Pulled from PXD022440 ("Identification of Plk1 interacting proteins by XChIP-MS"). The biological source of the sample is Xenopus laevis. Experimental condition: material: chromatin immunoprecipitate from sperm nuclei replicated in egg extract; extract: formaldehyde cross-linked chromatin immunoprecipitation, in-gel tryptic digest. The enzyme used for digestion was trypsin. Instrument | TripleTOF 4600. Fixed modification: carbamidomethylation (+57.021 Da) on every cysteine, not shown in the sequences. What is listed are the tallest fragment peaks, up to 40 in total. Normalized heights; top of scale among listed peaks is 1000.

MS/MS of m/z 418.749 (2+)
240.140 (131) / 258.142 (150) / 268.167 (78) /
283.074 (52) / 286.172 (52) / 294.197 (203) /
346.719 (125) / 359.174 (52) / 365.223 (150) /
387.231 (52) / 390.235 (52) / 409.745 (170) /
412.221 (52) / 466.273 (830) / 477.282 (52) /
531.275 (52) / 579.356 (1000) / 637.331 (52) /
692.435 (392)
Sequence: GSLITAFK
Confidence: near certain
PTMs: none
Explained intensity: 78%
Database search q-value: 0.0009
Precursor neutral mass: 835.483 Da
Order not fixed by the main ion series: A6-K8
Fragment annotation: 365.22 = y3, 466.27 = y4, 579.36 = y5, 692.44 = y6, 346.72 = y6^2, 390.24 = y7^2, 258.14 = b3, 409.75 = prec-H2O^2